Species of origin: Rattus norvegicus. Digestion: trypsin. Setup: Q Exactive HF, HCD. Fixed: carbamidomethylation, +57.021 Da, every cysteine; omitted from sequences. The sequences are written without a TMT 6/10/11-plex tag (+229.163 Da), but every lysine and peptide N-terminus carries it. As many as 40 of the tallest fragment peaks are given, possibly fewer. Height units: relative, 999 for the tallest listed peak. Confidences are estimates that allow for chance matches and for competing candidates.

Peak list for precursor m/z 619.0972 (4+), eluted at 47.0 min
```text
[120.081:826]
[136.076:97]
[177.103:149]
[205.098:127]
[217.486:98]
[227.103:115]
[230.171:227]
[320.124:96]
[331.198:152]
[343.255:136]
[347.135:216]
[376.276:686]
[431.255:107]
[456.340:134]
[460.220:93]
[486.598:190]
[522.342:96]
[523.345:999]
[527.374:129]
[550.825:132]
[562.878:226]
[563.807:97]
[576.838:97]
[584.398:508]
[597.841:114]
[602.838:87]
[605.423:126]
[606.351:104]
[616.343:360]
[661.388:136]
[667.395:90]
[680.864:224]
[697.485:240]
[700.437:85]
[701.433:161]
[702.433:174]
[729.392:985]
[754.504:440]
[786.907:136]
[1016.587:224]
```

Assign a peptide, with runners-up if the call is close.
ILAGLGFDPEMQNRPTQK, probability 99%

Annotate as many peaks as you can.
mz,ion
376.276,y1
702.433,y4
550.825,y7^2+
616.343,y8^2+
680.864,y9^2+
729.392,y10^2+
486.598,y10^3+
786.907,y11^2+
343.255,b1
456.340,b2
527.374,b3
584.398,b4
697.485,b5
754.504,b6
1016.587,b8
177.103,int(GF-CO)
205.098,int(GF)
227.103,int(PE)
320.124,int(GFD)
120.081,Imm-F
230.171,tag ion

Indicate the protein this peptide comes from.
ATP-binding cassette sub-family F member 1 (Abcf1, Q6MG08), residues 428 to 445 (other genes whose proteins hold it: 1).